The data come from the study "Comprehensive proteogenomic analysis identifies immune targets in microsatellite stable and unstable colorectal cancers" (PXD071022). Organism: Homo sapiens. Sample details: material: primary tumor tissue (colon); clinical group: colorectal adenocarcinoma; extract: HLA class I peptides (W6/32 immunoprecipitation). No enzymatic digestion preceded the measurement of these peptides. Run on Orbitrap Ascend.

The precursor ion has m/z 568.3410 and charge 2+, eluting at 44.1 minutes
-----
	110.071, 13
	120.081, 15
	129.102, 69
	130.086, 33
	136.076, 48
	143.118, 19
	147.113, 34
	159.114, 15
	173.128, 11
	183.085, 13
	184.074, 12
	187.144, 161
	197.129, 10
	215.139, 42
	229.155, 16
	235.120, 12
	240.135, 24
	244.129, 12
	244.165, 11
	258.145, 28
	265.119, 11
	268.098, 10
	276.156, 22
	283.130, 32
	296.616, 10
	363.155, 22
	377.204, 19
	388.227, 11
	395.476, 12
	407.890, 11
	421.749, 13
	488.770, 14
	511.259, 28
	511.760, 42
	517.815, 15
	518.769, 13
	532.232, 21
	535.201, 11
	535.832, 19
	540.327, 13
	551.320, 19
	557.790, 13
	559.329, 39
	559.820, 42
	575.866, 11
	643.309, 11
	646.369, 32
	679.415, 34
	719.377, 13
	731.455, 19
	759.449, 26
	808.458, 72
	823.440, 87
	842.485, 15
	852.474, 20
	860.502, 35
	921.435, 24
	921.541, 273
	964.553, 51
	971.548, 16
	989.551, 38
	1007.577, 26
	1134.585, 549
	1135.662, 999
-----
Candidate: TILEKFKEK (0.99)
Modifications: none
Theoretical neutral mass: 1134.6649 Da
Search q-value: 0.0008
Protein: Cytoskeleton-associated protein 5 (CKAP5, Q14008)
Observed mass: 1134.667 Da
Peak identities: immonium F = 120.081, y1-H2O = 129.102, y1-NH3 = 130.086, y1 = 147.113, a2 = 187.144, b2-H2O = 197.129, b2 = 215.139, y2-H2O = 258.145, y2 = 276.156, y8++ = 517.815, y4 = 551.320, y5 = 679.415, y6 = 808.458, y7 = 921.541, b8-H2O = 971.548